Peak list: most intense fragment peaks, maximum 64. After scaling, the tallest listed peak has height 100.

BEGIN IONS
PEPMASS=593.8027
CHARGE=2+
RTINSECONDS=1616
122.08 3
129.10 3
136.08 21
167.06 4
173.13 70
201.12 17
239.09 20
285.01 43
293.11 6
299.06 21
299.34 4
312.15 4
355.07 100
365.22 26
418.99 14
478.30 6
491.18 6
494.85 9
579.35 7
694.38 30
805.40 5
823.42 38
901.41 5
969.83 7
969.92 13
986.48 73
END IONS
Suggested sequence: SIYEDTIFAK
Confidence: confident
Runners-up: none found
Modifications: none | Formula: C55H83N11O18 | Error: -0.8 ppm | Share of listed intensity explained: 54% | Bond coverage: 6 of 9 | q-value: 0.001 | From protein: Deoxynucleoside kinase family protein (SS50377_17730, V6LE15) | Location: 94-103 | Observed mass: 1185.591 Da
Assignments: 365.22 -> y3, 478.30 -> y4, 579.35 -> y5, 694.38 -> y6, 823.42 -> y7, 986.48 -> y8, 201.12 -> b2, 129.10 -> y1-H2O, 805.40 -> y7-H2O, 173.13 -> a2, 293.11 -> YE internal, 136.08 -> imm Y

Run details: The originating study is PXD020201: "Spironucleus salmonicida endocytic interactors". Source species: Spironucleus salmonicida. The study looks at the endocytic system of Giardia lamblia and related metamonads, including clathrin heavy chain (CHC) and light chain across lineages. For Spironucleus salmonicida, HA-tagged CHC interactors were identified by native (non-cross-linked) co-immunoprecipitation, with co-IPs from non-transgenic wild-type parasites as controls. Conditions of this sample: extract: native anti-HA co-immunoprecipitation eluate. The digest was prepared with trypsin. Acquired on Orbitrap Fusion Lumos.